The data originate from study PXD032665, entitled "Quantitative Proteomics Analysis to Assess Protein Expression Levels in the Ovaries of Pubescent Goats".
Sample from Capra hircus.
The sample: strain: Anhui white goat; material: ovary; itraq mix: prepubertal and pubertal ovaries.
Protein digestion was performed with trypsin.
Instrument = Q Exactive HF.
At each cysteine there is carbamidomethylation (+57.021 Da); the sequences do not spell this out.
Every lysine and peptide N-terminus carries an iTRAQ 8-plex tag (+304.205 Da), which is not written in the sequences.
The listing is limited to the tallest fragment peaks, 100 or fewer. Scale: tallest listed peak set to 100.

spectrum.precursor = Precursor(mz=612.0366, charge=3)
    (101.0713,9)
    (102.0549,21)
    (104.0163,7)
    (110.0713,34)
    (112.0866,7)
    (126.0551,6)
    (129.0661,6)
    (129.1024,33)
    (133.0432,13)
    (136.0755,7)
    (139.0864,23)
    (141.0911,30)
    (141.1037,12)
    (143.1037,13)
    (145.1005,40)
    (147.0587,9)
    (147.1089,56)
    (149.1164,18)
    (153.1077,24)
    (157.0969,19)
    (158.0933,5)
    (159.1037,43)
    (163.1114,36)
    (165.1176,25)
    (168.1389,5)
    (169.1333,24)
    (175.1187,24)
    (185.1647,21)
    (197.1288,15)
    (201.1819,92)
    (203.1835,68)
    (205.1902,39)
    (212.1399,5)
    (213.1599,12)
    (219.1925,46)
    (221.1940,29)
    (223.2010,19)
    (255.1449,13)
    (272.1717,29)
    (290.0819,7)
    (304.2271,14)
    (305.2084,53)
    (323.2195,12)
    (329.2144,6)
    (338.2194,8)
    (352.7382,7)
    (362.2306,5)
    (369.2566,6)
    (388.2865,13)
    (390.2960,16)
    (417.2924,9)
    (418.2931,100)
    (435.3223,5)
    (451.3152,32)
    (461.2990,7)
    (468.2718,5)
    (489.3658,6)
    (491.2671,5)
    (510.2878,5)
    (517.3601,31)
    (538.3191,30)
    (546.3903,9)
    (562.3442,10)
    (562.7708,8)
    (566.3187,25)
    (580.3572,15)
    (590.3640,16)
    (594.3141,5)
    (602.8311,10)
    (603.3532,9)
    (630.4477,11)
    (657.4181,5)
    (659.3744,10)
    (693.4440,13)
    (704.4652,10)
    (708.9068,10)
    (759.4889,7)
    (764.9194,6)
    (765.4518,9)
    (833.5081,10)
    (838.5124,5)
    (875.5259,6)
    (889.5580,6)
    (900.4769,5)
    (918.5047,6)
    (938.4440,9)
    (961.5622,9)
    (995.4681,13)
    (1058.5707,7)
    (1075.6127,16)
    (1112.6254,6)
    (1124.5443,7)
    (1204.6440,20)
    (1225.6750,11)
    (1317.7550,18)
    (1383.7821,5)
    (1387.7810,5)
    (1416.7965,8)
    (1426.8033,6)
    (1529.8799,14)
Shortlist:
1. LVIENQEKPR, 99%
Modifications: only the fixed ones
Elemental formula: C67[13C]14H140N22[15N]2O23
Calculated monoisotopic mass: 1833.0934 Da
Error: -2.9 ppm
Backbone bonds with an ion: 9 of 9
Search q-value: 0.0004
Observed mass: 1833.088 Da
Stretches of unproven order: none
Annotation:
  418.29 b(1)
  517.36 b(2)
  538.32 y(6)^2+
  272.17 y(2)
  175.12 y(1)
  102.05 Imm-E
  1204.64 y(7)
  1317.76 y(8)
  390.30 a(1)
  1075.61 y(6)
  255.14 y(2)-NH3
  630.45 b(3)
  704.47 y(3)
  659.37 y(8)^2+
  708.91 y(9)^2+
  602.83 y(7)^2+
  833.51 y(4)
  101.07 Imm-Q
  961.56 y(5)
  1416.80 y(9)
  1058.57 y(6)-NH3
  112.09 Imm-R-NH3
  352.74 y(3)^2+
  759.49 b(4)
  489.37 a(2)
  1112.63 b(7)-H2O
  158.09 y(1)-NH3
  594.31 y(7)-NH3^2+